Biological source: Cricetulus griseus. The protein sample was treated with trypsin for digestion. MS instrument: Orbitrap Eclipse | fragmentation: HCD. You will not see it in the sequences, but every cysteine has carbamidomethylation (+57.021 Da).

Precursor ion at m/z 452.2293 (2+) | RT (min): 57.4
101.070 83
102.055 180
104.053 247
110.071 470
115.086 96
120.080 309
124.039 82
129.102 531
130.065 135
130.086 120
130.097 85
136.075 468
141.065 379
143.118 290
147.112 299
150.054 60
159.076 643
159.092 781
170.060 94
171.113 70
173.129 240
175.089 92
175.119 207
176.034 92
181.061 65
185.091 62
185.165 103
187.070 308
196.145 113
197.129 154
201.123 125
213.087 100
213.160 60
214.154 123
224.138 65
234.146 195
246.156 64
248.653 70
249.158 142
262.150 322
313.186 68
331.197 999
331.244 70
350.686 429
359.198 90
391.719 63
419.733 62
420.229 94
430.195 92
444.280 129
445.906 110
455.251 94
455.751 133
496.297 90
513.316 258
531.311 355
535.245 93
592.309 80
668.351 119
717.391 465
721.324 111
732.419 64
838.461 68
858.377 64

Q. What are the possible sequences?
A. GEWSLPSK (99%)

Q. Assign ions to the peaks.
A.
imm(E): 102.055
y1-H2O: 129.102
y1-NH3: 130.086
y1: 147.112
a2: 159.076
imm(W): 159.092
b2: 187.070
y2: 234.146
y3-H2O: 313.186
y3: 331.197
y6-NH3 2+: 350.686
y6 2+: 359.198
y4: 444.280
y5: 531.311
y6: 717.391

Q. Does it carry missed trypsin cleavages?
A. Zero missed sites.

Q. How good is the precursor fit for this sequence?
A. The deviation from the calculated m/z of 452.2322 is -6.3 ppm.

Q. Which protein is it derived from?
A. Palmitoyl-protein thioesterase ABHD10, mitochondrial (Abhd10, A0A8C2QLE0), residues 192 to 199 (shared; other genes: 1).